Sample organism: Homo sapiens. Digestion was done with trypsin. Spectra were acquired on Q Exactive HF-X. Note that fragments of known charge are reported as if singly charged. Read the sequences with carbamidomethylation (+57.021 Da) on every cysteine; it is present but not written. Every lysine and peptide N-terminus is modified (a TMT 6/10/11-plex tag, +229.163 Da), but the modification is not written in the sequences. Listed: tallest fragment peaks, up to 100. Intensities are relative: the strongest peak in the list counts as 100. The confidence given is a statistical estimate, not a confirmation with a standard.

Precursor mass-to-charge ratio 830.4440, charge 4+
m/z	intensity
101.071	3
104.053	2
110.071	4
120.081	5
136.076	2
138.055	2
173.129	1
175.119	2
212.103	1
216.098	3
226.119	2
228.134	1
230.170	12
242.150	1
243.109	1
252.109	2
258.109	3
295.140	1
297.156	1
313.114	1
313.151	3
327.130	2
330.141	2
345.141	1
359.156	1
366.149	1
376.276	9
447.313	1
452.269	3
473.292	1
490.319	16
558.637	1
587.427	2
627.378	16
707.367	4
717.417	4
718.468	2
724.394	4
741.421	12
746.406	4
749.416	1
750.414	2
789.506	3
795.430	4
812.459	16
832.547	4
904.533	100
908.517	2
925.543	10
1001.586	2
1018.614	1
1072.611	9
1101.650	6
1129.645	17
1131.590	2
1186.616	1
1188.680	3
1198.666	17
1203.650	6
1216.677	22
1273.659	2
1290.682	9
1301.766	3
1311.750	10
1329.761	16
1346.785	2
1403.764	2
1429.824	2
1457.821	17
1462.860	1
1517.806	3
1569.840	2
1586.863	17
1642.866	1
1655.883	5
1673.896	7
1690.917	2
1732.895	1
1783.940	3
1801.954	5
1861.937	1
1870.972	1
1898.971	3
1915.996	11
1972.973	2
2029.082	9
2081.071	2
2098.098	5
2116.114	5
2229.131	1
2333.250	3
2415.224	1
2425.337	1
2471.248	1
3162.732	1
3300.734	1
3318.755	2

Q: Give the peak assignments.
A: 376.276 (y1 +K); 490.319 (y2 +N); 627.378 (y3 +H); 741.421 (y4 +N); 812.459 (y5 +A); 925.543 (y6 +L); 1072.611 (y7 +F); 1203.650 (y8 +M); 1290.682 (y9 +S); 1403.764 (y10 +L); 1517.806 (y11 +N); 1732.895 (y13 +SQ); 1861.937 (y14 +E); 2415.224 (y19); 587.427 (b1 +K); 718.468 (b2 +M); 789.506 (b3 +A); 904.533 (b4 +D); 1001.586 (b5 +P); 1129.645 (b6 +Q); 1216.677 (b7 +S); 1329.761 (b8 +I); 1457.821 (b9 +Q); 1586.863 (b10 +E); 1673.896 (b11 +S); 1801.954 (b12 +Q); 1915.996 (b13 +N); 2029.082 (b14 +L); 2116.114 (b15 +S); 473.292 (y2-NH3); 724.394 (y4-NH3); 795.430 (y5-NH3); 908.517 (y6-NH3); 1186.616 (y8-NH3); 1273.659 (y9-NH3); 1972.973 (y15-NH3); 1198.666 (b7-H2O); 1311.750 (b8-H2O); 1569.840 (b10-NH3); 1655.883 (b11-H2O); 1783.940 (b12-H2O); 1898.971 (b13-NH3); 2098.098 (b15-H2O); 2229.131 (b16-H2O); 1101.650 (a6); 1188.680 (a7); 1301.766 (a8); 1429.824 (a9); 3318.755 (prec); 216.098 (QS internal); 226.119 (PQ internal); 228.134 (NL internal); 242.150 (IQ internal); 243.109 (QN internal); 252.109 (NH internal); 258.109 (QE internal); 295.140 (PQS-H2O internal); 313.151 (PQS internal); 327.130 (QES-H2O internal); 330.141 (SQN internal); 345.141 (QES internal); 366.149 (SMF internal); 101.071 (Q immonium); 104.053 (M immonium); 110.071 (H immonium); 120.081 (F immonium); 230.170 (tag ion)

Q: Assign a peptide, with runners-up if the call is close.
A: KMADPQSIQESQNLSMFLANHNK [confident, 99%]

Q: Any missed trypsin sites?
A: Count: 1. Location: after K1.

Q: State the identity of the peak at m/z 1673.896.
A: The ion observed at m/z 1673.896 is b11. It represents the first 11 residues (KMADPQSIQES), charge 1+.

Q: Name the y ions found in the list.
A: y1, y2, y3, y4, y5, y6, y7, y8, y9, y10, y11, y13, y14 and y19.